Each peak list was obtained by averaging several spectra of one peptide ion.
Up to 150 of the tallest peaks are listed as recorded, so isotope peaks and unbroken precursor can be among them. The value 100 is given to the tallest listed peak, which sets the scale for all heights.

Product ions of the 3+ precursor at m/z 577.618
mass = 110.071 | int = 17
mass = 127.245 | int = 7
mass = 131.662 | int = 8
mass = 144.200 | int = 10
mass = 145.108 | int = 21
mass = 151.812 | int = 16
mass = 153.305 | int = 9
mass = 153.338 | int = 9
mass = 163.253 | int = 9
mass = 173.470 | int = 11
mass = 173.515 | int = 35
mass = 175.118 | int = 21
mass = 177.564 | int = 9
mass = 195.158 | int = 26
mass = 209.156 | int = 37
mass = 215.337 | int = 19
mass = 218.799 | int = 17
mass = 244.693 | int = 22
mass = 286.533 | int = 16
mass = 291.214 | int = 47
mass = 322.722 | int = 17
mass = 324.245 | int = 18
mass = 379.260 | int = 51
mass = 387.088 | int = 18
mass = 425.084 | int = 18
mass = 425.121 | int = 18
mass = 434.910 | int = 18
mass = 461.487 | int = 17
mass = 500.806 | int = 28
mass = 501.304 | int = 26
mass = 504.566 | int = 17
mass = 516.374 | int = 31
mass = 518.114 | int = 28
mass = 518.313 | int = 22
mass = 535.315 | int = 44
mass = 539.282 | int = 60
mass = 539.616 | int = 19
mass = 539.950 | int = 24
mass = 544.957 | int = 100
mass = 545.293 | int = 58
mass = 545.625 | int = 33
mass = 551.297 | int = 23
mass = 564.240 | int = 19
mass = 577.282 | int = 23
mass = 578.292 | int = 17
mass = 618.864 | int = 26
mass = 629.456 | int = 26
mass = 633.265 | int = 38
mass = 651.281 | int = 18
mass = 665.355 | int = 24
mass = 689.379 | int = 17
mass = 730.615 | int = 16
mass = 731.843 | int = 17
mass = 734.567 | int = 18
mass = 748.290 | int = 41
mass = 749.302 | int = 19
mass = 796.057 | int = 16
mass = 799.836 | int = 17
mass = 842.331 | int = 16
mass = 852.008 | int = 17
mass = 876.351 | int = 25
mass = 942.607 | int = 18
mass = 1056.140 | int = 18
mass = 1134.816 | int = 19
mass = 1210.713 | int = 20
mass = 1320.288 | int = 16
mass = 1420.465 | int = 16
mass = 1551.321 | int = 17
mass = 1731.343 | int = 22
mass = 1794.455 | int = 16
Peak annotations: tag ion (145.11); y_1 (175.12); b_1++ (209.16); b_4++ (379.26); b_6++ (500.81); b_6++ isotope (501.30); b_2 (516.37); b_7-H3PO4++ (535.32); precursor-H3PO4+++ (544.96); precursor-H3PO4+++ isotope (545.29); precursor-H3PO4+++ 2nd isotope (545.63); y_4 (564.24); b_3 (629.46); y_5-H3PO4 (633.27); b_9-H3PO4++ (665.36); y_6-H3PO4 (748.29); y_6-H3PO4 isotope (749.30); y_7-H3PO4 (876.35)
First choice: (itraq4)-K(itraq4)VLQQDS(ph)MEER [0.99]
Formula: C63[13C]6H120N19[15N]2O26PS | Matched intensity: 39% | Residues the ladder does not order: Q5-D6, M8-E10

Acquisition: The material is from Plasmodium falciparum. These are HCD spectra.